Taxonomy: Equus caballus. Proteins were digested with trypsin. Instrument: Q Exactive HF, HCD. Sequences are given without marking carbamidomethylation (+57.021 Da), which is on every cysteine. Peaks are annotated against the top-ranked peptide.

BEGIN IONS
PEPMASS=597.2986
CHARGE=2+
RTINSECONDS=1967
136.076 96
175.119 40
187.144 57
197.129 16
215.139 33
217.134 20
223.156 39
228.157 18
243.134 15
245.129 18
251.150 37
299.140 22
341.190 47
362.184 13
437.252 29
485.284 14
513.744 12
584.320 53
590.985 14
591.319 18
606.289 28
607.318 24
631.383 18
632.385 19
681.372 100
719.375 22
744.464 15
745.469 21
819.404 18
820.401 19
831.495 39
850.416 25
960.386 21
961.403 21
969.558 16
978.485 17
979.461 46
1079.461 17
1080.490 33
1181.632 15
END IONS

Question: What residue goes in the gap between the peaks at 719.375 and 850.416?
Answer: The two peaks differ by 131.041; this matches methionine (M), residue mass 131.040.

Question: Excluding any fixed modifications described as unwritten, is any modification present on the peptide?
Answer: The answer is no.

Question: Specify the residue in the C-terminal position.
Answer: Lysine, symbol K.

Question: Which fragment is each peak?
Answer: 187.144 a2 | 197.129 b2-H2O | 215.139 b2 | 606.289 y5 | 719.375 y6 | 850.416 y7 | 979.461 y8

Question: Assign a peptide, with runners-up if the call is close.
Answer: LTEMICGELK [confident, 99%]
Likely also present: HLEINPDHSIIETLR, 3+, precursor 596.32. Ions: 175.119 y1 | 251.150 b2 | 607.318 b5 | 744.464 y6 | 819.404 b7 | 831.495 y7